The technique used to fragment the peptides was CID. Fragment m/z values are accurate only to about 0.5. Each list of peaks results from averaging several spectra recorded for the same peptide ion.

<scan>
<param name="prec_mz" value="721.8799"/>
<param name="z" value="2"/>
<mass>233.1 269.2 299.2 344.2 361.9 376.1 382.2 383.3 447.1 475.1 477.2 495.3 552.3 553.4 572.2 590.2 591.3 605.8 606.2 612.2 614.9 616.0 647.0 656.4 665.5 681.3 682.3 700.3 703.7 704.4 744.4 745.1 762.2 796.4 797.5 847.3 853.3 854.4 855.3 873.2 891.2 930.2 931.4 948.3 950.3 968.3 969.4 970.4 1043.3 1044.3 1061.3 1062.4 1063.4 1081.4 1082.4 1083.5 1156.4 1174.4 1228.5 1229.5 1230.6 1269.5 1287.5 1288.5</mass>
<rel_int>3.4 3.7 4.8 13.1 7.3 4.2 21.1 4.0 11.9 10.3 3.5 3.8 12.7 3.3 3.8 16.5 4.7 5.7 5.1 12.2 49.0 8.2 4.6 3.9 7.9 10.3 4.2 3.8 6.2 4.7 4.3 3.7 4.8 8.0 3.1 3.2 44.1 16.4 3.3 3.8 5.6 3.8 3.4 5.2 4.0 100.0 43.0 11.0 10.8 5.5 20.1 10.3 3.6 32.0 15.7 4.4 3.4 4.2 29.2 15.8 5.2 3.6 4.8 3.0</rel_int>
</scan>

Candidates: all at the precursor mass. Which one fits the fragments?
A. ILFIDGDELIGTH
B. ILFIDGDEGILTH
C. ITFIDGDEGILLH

C fits best. The matched b and y ions number 2 for A, 2 for B and 22 for C.

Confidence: high, 99%
Matched peaks:
269.2,y_2
382.2,y_3
495.3,y_4
552.3,y_5
681.3,y_6
796.4,y_7
853.3,y_8
968.3,y_9
1081.4,y_10
1228.5,y_11
614.9,y_11²⁺
361.9,b_3
475.1,b_4
590.2,b_5
762.2,b_7
891.2,b_8
948.3,b_9
1061.3,b_10
1174.4,b_11
1287.5,b_12
477.2,y_4-H2O
950.3,y_9-H2O
344.2,b_3-H2O
572.2,b_5-H2O
873.2,b_8-H2O
930.2,b_9-H2O
1043.3,b_10-H2O
1156.4,b_11-H2O
1269.5,b_12-H2O
447.1,a_4
383.3,y_3 13C
553.4,y_5 13C
591.3,b_5 13C
682.3,y_6 13C
797.5,y_7 13C
854.4,y_8 13C
969.4,y_9 13C
1044.3,b_10-H2O 13C
1062.4,b_10 13C
1082.4,y_10 13C
1229.5,y_11 13C
1288.5,b_12 13C